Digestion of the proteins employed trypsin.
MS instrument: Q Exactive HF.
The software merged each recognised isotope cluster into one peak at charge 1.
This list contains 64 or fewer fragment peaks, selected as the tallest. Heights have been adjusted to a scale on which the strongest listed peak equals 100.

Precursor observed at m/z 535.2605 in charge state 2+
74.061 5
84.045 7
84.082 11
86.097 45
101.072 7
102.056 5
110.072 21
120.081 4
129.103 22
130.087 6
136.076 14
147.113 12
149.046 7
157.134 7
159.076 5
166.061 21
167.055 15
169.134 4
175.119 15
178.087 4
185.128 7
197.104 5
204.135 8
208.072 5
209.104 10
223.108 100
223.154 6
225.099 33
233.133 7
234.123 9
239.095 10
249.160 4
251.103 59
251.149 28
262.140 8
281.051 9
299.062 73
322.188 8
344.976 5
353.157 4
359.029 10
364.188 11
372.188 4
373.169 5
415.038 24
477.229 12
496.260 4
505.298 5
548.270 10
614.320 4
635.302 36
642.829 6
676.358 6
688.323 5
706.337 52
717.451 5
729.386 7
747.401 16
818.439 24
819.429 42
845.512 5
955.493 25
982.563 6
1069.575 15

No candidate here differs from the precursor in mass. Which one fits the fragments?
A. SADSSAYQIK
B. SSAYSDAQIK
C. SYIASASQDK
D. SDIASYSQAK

C. Matching b and y ions: 2 for A, 1 for B, 9 for C and 1 for D.

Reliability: 0.99
What each peak is: 84.045 is immonium Q-NH3, 84.082 is immonium K-NH3, 86.097 is immonium L/I, 101.072 is immonium Q, 129.103 is y1-H2O, 130.087 is y1-NH3, 136.076 is immonium Y, 147.113 is y1, 157.134 is internal IA-CO, 159.076 is internal AS, 185.128 is internal IA, 223.108 is a2, 251.103 is b2, 262.140 is y2, 364.188 is b3, 372.188 is y3-H2O, 373.169 is y3-NH3, 477.229 is y4, 548.270 is y5, 635.302 is y6, 688.323 is y7-H2O, 706.337 is y7, 819.429 is y8